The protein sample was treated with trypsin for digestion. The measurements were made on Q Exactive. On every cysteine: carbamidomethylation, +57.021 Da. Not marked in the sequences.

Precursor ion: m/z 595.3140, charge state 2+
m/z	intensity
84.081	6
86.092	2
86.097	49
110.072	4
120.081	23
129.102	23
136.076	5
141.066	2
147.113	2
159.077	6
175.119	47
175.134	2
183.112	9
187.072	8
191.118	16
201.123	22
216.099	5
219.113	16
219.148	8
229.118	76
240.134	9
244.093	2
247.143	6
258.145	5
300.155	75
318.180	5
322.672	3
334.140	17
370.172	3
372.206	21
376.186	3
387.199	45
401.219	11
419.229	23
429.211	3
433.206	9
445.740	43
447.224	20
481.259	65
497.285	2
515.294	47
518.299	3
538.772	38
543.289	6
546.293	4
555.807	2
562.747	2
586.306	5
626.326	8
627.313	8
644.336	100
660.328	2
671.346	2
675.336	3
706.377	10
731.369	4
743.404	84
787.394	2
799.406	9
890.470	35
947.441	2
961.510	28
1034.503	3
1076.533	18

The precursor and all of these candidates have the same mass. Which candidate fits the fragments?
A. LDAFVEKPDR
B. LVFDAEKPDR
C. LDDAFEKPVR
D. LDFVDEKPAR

The answer is A.

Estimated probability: 99%
Peaks accounted for: 175.119: y1; 387.199: y3; 515.294: y4; 644.336: y5; 322.672: y5++; 743.404: y6; 372.206: y6++; 890.470: y7; 445.740: y7++; 961.510: y8; 481.259: y8++; 1076.533: y9; 538.772: y9++; 229.118: b2; 300.155: b3; 447.224: b4; 546.293: b5; 675.336: b6; 370.172: y3-NH3; 497.285: y4-H2O; 626.326: y5-H2O; 627.313: y5-NH3; 429.211: b4-H2O; 201.123: a2; 419.229: a4; 518.299: a5; 586.306: precursor-H2O++; 159.077: int DA-CO; 187.072: int DA; 191.118: int AF-CO; 219.113: int AF; 219.148: int FV-CO; 240.134: int EK-H2O; 247.143: int FV; 258.145: int EK; 318.180: int AFV; 334.140: int DAF; 376.186: int FVE; 433.206: int DAFV; 84.081: imm(K-NH3); 86.097: imm(L/I); 120.081: imm(F)